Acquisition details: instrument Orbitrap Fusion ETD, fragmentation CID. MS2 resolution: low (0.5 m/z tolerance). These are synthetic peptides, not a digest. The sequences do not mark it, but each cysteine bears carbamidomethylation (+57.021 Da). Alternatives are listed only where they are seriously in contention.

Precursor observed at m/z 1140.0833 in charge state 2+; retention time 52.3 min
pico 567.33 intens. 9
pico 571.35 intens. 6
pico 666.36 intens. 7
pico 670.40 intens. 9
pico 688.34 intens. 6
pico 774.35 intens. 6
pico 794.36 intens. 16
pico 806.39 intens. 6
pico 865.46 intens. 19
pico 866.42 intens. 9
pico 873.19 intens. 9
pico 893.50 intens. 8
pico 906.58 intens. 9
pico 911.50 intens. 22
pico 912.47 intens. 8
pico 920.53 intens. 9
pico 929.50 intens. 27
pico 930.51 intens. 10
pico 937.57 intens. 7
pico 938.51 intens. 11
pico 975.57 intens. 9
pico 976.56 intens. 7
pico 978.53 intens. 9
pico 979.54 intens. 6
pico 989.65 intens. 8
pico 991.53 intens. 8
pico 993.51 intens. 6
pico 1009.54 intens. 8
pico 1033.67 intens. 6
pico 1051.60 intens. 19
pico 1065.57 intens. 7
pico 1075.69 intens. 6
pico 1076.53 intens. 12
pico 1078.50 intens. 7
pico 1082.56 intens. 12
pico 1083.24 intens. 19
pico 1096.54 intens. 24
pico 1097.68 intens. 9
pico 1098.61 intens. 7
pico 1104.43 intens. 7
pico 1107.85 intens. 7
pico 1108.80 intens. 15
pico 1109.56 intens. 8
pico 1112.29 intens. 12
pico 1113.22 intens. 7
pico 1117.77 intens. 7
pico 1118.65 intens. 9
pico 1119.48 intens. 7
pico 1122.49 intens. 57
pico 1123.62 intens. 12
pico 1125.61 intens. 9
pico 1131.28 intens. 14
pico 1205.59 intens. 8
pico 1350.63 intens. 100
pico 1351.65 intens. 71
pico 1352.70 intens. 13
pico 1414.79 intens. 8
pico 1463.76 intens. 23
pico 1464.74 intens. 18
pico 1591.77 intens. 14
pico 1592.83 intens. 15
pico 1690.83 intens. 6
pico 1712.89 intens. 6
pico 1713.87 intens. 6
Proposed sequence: SLTSAEVQLPQFLAQVDNYR
Confidence in the match: secure
Modified residues: none
Chemical formula: C101H159N27O33
Calculated monoisotopic mass: 2278.1594 Da
Explained intensity: 56%
Backbone bonds with an ion: 12 of 19
Precursor neutral mass: 2278.152 Da
Cleavage: one end was not made by the enzyme
Stretches of unproven order: L2-T3, S4-E6, P10-Q11, D17-R20
Annotated peaks: 567.33 [y4] | 571.35 [b6-H2O] | 666.36 [y5] | 670.40 [b7-H2O] | 688.34 [b7] | 794.36 [y6] | 865.46 [y7] | 866.42 [y7 isotope] | 911.50 [b9-H2O] | 929.50 [b9] | 930.51 [b9 isotope] | 978.53 [y8] | 979.54 [y8 isotope] | 989.65 [y17²⁺] | 1009.54 [b10-NH3] | 1096.54 [y19²⁺] | 1125.61 [y9] | 1131.28 [prec-H2O²⁺] | 1350.63 [y11] | 1351.65 [y11 isotope] | 1414.79 [b13] | 1463.76 [y12] | 1464.74 [y12 isotope] | 1591.77 [y13] | 1592.83 [y13 isotope] | 1690.83 [y14] | 1712.89 [b16] | 1713.87 [b16 isotope]